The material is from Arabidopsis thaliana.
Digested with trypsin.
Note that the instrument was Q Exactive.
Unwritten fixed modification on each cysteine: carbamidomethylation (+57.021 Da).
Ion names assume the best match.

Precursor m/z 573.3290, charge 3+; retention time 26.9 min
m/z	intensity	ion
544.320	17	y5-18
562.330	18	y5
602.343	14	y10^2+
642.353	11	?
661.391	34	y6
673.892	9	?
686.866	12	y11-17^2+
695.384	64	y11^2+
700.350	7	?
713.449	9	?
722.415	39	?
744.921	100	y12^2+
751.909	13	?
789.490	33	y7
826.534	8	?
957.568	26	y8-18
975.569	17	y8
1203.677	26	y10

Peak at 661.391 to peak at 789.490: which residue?
The gap equals 128.099 and corresponds to lysine (K), which has a residue mass of 128.095.

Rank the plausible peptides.
* TKVWDLWKVEGTKK, probability 0.99

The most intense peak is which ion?
The peak at m/z 744.921 is the ion y12^2+, which here means the last 12 residues (VWDLWKVEGTKK), charge 2+.

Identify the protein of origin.
ATP-dependent Clp protease proteolytic subunit 3, chloroplastic (CLPP3, Q9SXJ6), residues 276 to 289 (not unique: other genes encoding it, 1).

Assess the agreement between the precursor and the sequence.
The error is +5.2 ppm relative to the theoretical m/z of 573.3260.